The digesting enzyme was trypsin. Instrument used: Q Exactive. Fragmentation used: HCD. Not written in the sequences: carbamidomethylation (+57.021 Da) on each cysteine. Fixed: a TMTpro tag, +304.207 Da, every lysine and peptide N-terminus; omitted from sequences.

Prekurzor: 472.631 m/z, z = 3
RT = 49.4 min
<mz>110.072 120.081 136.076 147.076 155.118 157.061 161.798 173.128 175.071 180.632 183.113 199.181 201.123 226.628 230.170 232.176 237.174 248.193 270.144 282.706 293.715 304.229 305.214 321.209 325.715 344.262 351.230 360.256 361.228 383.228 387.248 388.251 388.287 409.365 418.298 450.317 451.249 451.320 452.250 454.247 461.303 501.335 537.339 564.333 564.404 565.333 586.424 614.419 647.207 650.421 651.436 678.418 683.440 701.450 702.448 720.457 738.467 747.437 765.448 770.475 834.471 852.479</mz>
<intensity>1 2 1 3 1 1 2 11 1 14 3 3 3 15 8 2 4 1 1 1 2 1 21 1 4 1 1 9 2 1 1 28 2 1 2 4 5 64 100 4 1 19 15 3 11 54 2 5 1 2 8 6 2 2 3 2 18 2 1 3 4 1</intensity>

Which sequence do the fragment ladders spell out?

For precursor m/z 472.631 and charge 3+: neutral mass 1414.871 Da.

Take water plus a proton (19.018) as the start and read the y series from the C-terminus:
y1 451.320: +432.302 = K(+304.21)
y2 564.404: +113.084 = L/I
y3 651.436: +87.032 = S
y4 738.467: +87.031 = S
Taking the last y ion from MH+ leaves 677.41 = a gap of unknown composition

b-ion series, N-terminus onward, starting at 1.007 (a proton):
b1 452.250: +451.243 = M(+15.99) with the terminal +304.21
b2 565.333: +113.083 = L/I
b3 678.418: +113.085 = L/I
b4 765.448: +87.030 = S
b5 852.479: +87.031 = S
Subtracting water and the last b ion from MH+: 545.39 = a mass that would fit K(+304.21) + L/I

The spectrum is assigned to M[+15.9949]LISSIK, calculated mass 1414.871 Da. The ladders do not distinguish L from I.

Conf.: firm, 99%
Peak labels: [(452.250, "b1+"), (451.320, "y1+"), (565.333, "b2+"), (305.214, "whole tag"), (501.335, "b2-CH4SO+"), (738.467, "y4+"), (537.339, "a2+"), (173.128, "int(IS-CO)"), (564.404, "y2+"), (651.436, "y3+"), (678.418, "b3+"), (614.419, "b3-CH4SO+"), (834.471, "b5-H2O+"), (147.076, "int(SS-CO)"), (201.123, "int(IS)"), (183.113, "int(IS-H2O)"), (701.450, "b4-CH4SO+"), (361.228, "y4-NH3++"), (747.437, "b4-H2O+"), (720.457, "y4-H2O+"), (650.421, "a3+"), (852.479, "b5+"), (765.448, "b4+"), (175.071, "int(SS)"), (282.706, "y2++"), (157.061, "int(SS-H2O)")]